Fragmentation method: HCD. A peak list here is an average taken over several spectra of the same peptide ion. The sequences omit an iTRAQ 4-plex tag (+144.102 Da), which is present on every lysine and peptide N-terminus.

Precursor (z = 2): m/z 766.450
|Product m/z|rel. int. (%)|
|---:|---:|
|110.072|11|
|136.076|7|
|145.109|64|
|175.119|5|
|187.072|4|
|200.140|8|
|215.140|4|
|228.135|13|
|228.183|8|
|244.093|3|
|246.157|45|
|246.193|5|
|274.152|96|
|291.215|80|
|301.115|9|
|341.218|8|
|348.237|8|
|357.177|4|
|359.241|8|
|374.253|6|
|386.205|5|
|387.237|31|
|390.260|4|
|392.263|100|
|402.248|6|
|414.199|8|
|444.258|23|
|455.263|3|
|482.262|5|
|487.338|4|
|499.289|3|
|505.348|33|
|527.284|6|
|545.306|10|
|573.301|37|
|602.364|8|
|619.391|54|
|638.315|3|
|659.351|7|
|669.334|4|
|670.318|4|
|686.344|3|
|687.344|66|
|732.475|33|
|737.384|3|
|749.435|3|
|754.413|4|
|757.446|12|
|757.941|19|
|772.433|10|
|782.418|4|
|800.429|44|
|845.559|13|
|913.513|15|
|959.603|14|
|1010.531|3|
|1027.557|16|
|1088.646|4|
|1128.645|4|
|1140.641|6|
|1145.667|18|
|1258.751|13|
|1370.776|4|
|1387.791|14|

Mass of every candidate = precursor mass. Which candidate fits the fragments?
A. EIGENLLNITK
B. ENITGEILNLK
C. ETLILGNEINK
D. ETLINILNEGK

The answer is A, EIGENLLNITK. Compare the matched b and y ions: 19 for A, 5 for B, 3 for C and 4 for D.

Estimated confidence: confident, 99%
Assigned peaks: tag ion at 145.109, internal-GE at 187.072, internal-NL-CO at 200.140, internal-IT at 215.140, internal-NL at 228.135, internal-EN at 244.093, a1 at 246.157, b1 at 274.152, y1 at 291.215, internal-GEN at 301.115, internal-NLL at 341.218, internal-ENL at 357.177, a2 at 359.241, y2-H2O at 374.253, b2 at 387.237, y2 at 392.263, internal-IGEN at 414.199, b3 at 444.258, internal-NLLN at 455.263, y3-H2O at 487.338, y3 at 505.348, a4 at 545.306, b4 at 573.301, y4-NH3 at 602.364, y4 at 619.391, a5 at 659.351, b5-H2O at 669.334, b5-NH3 at 670.318, b5 at 687.344, y5 at 732.475, prec-H2O++ at 757.446, prec-NH3++ at 757.941, a6 at 772.433, b6-H2O at 782.418, b6 at 800.429, y6 at 845.559, b7 at 913.513, y7 at 959.603, b8-NH3 at 1010.531, b8 at 1027.557, y8 at 1088.646, y9-NH3 at 1128.645, b9 at 1140.641, y9 at 1145.667, y10 at 1258.751